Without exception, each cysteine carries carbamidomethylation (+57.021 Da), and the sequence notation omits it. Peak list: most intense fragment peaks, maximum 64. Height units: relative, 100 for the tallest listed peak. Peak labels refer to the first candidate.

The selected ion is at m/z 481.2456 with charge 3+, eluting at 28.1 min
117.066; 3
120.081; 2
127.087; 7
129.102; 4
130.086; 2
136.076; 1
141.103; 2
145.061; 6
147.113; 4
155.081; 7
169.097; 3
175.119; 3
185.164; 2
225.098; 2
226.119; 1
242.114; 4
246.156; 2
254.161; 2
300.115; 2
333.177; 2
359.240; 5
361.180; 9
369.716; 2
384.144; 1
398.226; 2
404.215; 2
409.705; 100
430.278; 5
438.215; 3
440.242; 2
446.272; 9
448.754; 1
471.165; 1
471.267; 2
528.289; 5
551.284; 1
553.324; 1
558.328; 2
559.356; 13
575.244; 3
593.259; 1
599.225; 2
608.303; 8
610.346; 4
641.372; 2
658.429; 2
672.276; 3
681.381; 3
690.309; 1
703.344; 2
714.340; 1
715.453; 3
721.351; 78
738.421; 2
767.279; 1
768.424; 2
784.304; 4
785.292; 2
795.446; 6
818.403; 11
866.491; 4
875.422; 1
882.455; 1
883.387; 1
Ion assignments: 175.119 y1, 359.240 y3, 446.272 y4, 559.356 y5, 658.429 y6, 225.098 b2, 471.165 b4, 599.225 b5, 300.115 b5^2, 784.304 b7, 767.279 b7-NH3, 384.144 b7-NH3^2
Top hit: SHMDQQGVISAIR (confidence 90%)
Monoisotopic mass: 1440.7143 Da | Share of listed intensity explained: 12% | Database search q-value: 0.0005 | Precursor neutral mass: 1440.715 Da | Termini: one end was not made by the enzyme | Order not shown by the fragments: S1-H2, M3-D4, Q6-G7, A11-I12

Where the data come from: The biological source of the sample is Rattus norvegicus. The sample: material: decellularized polycaprolactone fiber reinforced biotube. Protease used: trypsin. The instrument was Orbitrap Fusion, and the fragmentation method was HCD.